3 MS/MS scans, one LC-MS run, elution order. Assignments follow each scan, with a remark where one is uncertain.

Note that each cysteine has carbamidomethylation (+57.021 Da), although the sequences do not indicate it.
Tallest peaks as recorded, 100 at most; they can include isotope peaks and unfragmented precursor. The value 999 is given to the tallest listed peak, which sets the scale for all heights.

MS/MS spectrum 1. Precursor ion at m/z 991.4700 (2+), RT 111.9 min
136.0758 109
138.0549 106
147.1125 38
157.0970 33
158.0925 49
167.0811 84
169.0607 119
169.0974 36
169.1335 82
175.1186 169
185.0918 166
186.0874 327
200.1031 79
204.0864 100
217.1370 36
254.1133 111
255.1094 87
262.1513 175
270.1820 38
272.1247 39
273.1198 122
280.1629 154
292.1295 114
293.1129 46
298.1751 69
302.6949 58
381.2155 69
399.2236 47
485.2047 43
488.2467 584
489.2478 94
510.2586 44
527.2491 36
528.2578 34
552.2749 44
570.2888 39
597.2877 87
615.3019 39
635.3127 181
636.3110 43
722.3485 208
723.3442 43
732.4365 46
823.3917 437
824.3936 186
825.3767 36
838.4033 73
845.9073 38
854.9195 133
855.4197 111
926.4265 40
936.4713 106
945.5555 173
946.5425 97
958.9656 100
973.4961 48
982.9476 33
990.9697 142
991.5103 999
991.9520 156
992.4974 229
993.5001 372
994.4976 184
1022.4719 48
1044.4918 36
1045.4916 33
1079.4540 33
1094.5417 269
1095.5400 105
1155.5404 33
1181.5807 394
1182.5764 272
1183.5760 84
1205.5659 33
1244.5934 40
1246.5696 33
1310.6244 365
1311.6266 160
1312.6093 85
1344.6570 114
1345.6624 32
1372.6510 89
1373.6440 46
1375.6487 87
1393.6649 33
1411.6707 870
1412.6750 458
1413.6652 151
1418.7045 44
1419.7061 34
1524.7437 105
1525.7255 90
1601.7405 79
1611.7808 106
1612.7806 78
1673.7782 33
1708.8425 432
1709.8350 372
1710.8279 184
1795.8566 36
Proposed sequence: NASPSITESTGITSFPESR with an M+1 precursor
Confidence: 0.90
PTMs: none
Cleavages seen: 16 of 18
Protein's organism: Homo sapiens
Matched peaks:
157.0970 → int(SP-CO)
158.0925 → a2
167.0811 → int(SP-H2O)
169.0607 → b2-NH3
175.1186 → y1
185.0918 → int(SP)
186.0874 → b2
254.1133 → int(SPS-H2O)
255.1094 → b3-H2O
262.1513 → y2
272.1247 → int(SPS)
273.1198 → b3
298.1751 → int(PSI)
399.2236 → int(PSIT)
488.2467 → y4
489.2478 → y4 M+1
552.2749 → b6-H2O
570.2888 → b6
615.3019 → int(PSITES)
635.3127 → y5
636.3110 → y5 M+1
722.3485 → y6
823.3917 → y7
824.3936 → y7 M+1
845.9073 → y16-H2O²⁺
854.9195 → y16²⁺
855.4197 → y16²⁺ M+1
936.4713 → y8
993.5001 → y9
994.4976 → y9 M+1
1094.5417 → y10
1095.5400 → y10 M+1
1181.5807 → y11
1182.5764 → y11 M+1
1183.5760 → y11 M+2
1310.6244 → y12
1311.6266 → y12 M+1
1393.6649 → y13-H2O
1411.6707 → y13
1412.6750 → y13 M+1
1524.7437 → y14
1611.7808 → y15
1612.7806 → y15 M+1
1708.8425 → y16
1709.8350 → y16 M+1
1710.8279 → y16 M+2
1795.8566 → y17

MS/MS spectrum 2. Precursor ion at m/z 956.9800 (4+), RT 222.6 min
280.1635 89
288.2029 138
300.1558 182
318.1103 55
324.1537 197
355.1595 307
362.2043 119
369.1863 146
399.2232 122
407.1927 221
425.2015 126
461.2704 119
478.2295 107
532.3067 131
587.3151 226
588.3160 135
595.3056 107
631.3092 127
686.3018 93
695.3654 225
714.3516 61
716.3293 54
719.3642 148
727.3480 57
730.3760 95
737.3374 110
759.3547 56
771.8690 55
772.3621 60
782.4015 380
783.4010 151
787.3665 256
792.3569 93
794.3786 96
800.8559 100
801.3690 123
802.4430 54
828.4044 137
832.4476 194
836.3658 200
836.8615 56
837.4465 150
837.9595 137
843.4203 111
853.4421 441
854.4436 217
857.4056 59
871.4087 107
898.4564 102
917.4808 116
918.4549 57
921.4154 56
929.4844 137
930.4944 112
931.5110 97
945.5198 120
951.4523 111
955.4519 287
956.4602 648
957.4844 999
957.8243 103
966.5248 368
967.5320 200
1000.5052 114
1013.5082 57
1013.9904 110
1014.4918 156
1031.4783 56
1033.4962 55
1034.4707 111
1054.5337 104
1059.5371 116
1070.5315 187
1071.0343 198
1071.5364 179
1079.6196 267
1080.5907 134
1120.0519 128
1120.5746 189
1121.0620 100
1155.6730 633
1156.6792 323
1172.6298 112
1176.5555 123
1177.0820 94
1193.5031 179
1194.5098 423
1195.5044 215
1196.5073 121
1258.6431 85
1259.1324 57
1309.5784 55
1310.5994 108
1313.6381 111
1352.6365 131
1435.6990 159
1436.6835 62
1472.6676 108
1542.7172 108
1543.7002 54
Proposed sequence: VLGEMGEAPAPEQYLVLEELIDMNQHHLNALGVGH with an M+1 precursor
Confidence: 0.80
Other possibilities: VLGEMGEAPAPEQ[Deamidated]YLVLEELIDMNQHHLNALGVGH (confidence 0.10)
Either deamidation, or the instrument picked a heavier isotope.
Protein's organism: Homo sapiens
Matched peaks under the best match:
369.1863 → y4
399.2232 → b4
714.3516 → y13²⁺
716.3293 → b7
771.8690 → y14²⁺
787.3665 → b8
828.4044 → y15²⁺
917.4808 → y9
1013.9904 → y18²⁺
1014.4918 → y18²⁺ M+1
1054.5337 → y10
1070.5315 → y19²⁺
1071.0343 → y19²⁺ M+1
1071.5364 → y19²⁺ M+2
1120.0519 → y20²⁺
1313.6381 → y23-NH3²⁺
1472.6676 → b14
1542.7172 → y14

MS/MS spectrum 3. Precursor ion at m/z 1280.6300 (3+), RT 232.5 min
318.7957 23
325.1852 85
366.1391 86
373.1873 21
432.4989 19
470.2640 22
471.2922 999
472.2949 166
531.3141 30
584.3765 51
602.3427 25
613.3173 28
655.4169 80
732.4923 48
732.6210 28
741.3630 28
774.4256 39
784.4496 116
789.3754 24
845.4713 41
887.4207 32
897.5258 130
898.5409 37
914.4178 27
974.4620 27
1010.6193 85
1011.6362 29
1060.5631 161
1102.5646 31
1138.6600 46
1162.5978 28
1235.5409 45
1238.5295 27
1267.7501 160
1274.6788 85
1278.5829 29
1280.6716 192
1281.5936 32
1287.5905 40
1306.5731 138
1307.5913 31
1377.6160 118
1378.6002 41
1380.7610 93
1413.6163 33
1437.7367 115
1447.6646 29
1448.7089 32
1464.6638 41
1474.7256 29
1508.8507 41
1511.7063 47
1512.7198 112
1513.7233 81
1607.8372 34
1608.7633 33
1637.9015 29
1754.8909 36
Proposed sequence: AGQNPDCLEHLAASSGTGSSDFEQLEQILEAIPQVK
Confidence: 0.90
PTMs: only the fixed ones
Cleavages seen: 14 of 35
Protein's organism: Homo sapiens
Matched peaks:
325.1852 → int(PQV)
471.2922 → y4
472.2949 → y4 M+1
584.3765 → y5
655.4169 → y6
784.4496 → y7
897.5258 → y8
1010.6193 → y9
1138.6600 → y10
1235.5409 → b11
1267.7501 → y11
1278.5829 → a12
1306.5731 → b12
1377.6160 → b13
1464.6638 → b14
1508.8507 → y13
1637.9015 → y14

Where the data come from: Material from Homo sapiens was analysed. Recorded for this sample: strain: OVISE; material: cultured cells; genotype: ARID1A mutant with tet-inducible wild-type ARID1A; treatment: doxycycline (ARID1A induction); dose: 1 µg/ml; time: 96 h; medium: RPMI 1640 with 10% fetal calf serum. Tandem mass spectra were obtained by HCD.